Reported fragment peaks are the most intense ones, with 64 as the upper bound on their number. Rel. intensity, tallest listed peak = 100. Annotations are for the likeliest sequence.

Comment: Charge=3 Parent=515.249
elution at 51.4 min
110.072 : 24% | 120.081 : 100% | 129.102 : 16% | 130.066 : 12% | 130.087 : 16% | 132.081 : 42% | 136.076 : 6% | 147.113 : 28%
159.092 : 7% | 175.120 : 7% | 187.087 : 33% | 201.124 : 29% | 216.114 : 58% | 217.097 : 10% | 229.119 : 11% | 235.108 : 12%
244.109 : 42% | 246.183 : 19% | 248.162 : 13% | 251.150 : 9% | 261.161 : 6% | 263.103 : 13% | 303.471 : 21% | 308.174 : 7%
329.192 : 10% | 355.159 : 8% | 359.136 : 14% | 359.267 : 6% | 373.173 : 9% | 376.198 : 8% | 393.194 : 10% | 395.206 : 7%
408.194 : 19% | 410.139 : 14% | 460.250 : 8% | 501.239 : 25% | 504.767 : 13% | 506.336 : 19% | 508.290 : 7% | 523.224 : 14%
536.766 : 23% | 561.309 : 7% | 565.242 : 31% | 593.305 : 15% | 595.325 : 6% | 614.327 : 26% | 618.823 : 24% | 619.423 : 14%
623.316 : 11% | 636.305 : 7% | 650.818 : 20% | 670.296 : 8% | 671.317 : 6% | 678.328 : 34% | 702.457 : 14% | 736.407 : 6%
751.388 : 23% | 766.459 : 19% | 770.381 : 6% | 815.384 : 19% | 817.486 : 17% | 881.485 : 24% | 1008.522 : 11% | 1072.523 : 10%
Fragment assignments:
110.072,imm H
159.092,imm W
175.120,y1
216.114,a2
244.109,b2
308.174,int(GLH)
329.192,y3-64
359.136,b3
373.173,int(DISG)
376.198,y7-64^2
393.194,y3
395.206,int(SGLH)
408.194,y7^2
501.239,y5-64
504.767,y10-64^2
536.766,y10^2
561.309,y11-64^2
565.242,y5
593.305,y11^2
614.327,y6-64
618.823,y12-64^2
650.818,y12^2
678.328,y6
751.388,y7-64
815.384,y7
1008.522,y10-64
1072.523,y10
Call: GWDISGLHLGDAM(+15.99)R
Probability: 99%
Alternative assignments: none found
Modified residues: oxidation on M13
Formula: C66H102N20O21S
Cleavages seen: 8 of 13
From protein: Inositol-3-phosphate synthase (Inos, O97477)
Residues: 142-155
Species: Drosophila melanogaster
Cleavage: one end was not made by the enzyme

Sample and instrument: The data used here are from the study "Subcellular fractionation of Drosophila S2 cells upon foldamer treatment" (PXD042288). The sample derives from Drosophila melanogaster. Cells were separated with a subcellular protein fractionation kit with an adapted MNase step, then digested by iST with SP3. Peptides were run on nanoLC C18 with a 50-min gradient and DDA on a Q Exactive HF or Orbitrap Exploris 480. Digestion of the proteins employed trypsin. MS instrument: Q Exactive HF | fragmentation: HCD.